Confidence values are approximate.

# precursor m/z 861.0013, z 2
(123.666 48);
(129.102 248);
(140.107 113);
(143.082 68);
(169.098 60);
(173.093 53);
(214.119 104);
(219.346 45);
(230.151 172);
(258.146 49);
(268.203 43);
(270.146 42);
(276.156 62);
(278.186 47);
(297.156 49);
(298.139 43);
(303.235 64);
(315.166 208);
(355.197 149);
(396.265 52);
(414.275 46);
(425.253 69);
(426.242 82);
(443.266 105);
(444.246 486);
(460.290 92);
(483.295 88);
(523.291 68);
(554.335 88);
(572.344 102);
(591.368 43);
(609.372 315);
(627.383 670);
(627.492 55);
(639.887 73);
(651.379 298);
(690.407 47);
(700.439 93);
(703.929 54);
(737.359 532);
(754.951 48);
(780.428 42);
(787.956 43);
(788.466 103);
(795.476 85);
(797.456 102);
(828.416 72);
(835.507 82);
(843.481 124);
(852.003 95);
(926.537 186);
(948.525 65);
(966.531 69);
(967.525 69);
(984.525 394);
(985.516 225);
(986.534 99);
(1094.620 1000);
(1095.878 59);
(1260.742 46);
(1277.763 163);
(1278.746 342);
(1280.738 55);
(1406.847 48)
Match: AAATKK[Propionyl]PAPEKKPAEK 0.90
PTMs: propionylation on K6 | Mass error: -0.2 ppm | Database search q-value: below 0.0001 | Neutral mass: 1719.988 Da
Assignments:
129.102 → y1-18
143.082 → b2
169.098 → int. PA
173.093 → int. AT
214.119 → b3
230.151 → int. TK
258.146 → y2-18
276.156 → y2
297.156 → b4-18
298.139 → int. APE
315.166 → b4
355.197 → int. PEK
396.265 → int. TKK[Propionyl]-18
414.275 → int. TKK[Propionyl]
425.253 → b5-18
426.242 → b5-17
443.266 → b5
444.246 → y4
483.295 → int. PEKK
523.291 → int. PAPEK
554.335 → y5-18
572.344 → y5
609.372 → b6-18
627.383 → b6
700.439 → y6
703.929 → y12(2+)
787.956 → b15(2+)
795.476 → b8
852.003 → precursor-18(2+)
926.537 → y8
1094.620 → y10
1260.742 → b12-17
1277.763 → b12
1278.746 → y11
1406.847 → y12

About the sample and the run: This one is from Homo sapiens. Recorded for this sample: strain: U2OS; material: cells (histone gel bands from total extract). The sample was digested using trypsin. Fragment spectra were generated by HCD and measured on Q Exactive HF.